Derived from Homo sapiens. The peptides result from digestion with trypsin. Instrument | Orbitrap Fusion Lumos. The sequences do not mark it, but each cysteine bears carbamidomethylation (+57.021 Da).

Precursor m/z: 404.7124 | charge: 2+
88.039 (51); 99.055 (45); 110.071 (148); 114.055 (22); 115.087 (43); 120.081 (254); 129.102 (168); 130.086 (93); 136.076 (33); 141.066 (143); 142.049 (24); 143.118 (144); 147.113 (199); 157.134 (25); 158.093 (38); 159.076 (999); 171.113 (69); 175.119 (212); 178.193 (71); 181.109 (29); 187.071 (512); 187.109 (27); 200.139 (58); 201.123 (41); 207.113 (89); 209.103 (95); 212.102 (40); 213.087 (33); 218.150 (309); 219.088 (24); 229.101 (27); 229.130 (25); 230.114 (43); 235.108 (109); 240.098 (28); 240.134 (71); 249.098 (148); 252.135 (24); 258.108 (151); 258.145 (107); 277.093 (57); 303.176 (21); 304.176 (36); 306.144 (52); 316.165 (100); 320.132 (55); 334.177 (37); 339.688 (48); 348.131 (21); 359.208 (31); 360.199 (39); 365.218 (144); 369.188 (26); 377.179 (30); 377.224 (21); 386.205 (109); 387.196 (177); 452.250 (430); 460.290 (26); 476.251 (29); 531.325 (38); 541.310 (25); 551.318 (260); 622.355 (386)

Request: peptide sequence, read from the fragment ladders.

The precursor sits at m/z 404.7124 with charge 2+, so the neutral mass is 807.410 Da.

Take water plus a proton (19.018) as the start and read the y series from the C-terminus:
y1 147.113: +128.095 = K
y2 218.150: +71.037 = A
y3 365.218: +147.068 = F
y4 452.250: +87.032 = S
y5 551.318: +99.068 = V
y6 622.355: +71.037 = A
From the end of the y ladder to the whole peptide (MH+): 186.06 = possibly W, or A + D, or E + G (order not shown)

The b ions, taken from the N-terminus, build up from a proton (1.007):
b? 187.071: +186.064 = possibly W, or A + D, or E + G (order not shown)
b? 258.108: +71.037 = A

Result: {186.064}AVSFAK, incomplete where a mass is shown.

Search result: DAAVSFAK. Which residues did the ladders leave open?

- DA: calculated 186.064, observed 186.064
Calculated mass 807.413 Da; observed 807.410 Da.

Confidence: 99%
Ion assignments:
147.113: y1
218.150: y2
365.218: y3
452.250: y4
551.318: y5
622.355: y6
187.071: b2
258.108: b3
129.102: y1-H2O
130.086: y1-NH3
200.139: y2-H2O
201.123: y2-NH3
240.098: b3-H2O
88.039: a1
159.076: a2
230.114: a3
143.118: AV-CO internal
171.113: AV internal
187.109: VS internal
207.113: SF-CO internal
235.108: SF internal
240.134: AVS-H2O internal
258.145: AVS internal
306.144: SFA internal
316.165: VSF-H2O internal
334.177: VSF internal
120.081: imm(F)